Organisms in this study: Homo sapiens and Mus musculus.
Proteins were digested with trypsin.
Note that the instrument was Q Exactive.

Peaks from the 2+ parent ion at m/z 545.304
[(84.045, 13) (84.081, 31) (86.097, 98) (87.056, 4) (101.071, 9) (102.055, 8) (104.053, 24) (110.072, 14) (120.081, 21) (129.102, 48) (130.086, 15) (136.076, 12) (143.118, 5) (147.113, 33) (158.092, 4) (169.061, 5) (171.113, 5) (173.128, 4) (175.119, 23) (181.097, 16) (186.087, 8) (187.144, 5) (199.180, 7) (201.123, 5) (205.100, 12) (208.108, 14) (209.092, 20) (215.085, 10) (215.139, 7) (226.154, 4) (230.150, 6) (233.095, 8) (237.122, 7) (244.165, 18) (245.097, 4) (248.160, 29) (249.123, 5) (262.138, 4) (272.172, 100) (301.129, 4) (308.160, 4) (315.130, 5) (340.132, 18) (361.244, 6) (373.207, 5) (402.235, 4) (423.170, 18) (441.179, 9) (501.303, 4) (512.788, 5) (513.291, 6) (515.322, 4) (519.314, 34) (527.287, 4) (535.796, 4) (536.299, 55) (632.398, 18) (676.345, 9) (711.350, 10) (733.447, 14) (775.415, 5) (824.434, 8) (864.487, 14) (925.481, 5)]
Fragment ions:
147.113 y1
248.160 y2
361.244 y3
519.314 y5
632.398 y6
733.447 y7
864.487 y8
129.102 y1-H2O
130.086 y1-NH3
230.150 y2-H2O
501.303 y5-H2O
208.108 b2-H2O
209.092 b2-NH3
340.132 b3-NH3
441.179 b4-NH3
711.350 b7-H2O
824.434 b8-H2O
925.481 b9-H2O
101.071 a1
536.299 p-H2O++
143.118 int LG-CO
171.113 int LG
187.144 int TL-CO
205.100 int MT-CO
215.085 int MT-H2O
215.139 int TL
233.095 int MT
373.207 int TLGT
84.045 immonium Q-NH3
84.081 immonium K-NH3
86.097 immonium L/I
104.053 immonium M
Candidate: QPMTLGTITK
Estimated confidence: 0.99
Chemical formula: C47H84N12O15S
Calculated monoisotopic mass: 1088.5900 Da
Backbone bonds with an ion: 7 of 9
Residues the ladder does not order: Q1-P2, G6-T7